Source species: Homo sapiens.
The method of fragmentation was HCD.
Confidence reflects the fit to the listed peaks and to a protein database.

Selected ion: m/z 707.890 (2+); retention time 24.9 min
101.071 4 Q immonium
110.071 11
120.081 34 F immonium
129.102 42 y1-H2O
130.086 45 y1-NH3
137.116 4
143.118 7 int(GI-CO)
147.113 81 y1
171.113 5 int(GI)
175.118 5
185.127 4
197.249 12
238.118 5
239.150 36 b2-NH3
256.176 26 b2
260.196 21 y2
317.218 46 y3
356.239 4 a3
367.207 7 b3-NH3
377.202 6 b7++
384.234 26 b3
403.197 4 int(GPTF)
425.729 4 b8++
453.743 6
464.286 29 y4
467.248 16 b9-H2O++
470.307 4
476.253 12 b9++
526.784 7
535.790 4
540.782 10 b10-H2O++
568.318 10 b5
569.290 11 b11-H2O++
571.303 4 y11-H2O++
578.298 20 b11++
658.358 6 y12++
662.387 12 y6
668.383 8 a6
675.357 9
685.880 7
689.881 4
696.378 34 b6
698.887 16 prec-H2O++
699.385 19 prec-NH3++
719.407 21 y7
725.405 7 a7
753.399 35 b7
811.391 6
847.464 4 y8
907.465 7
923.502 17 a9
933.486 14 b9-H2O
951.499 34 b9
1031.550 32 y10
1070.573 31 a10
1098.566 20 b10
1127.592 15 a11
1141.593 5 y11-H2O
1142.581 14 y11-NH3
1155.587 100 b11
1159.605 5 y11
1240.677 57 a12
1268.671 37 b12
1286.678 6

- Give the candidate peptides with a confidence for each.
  {"VRQPSQGPTFGIK": "99%"}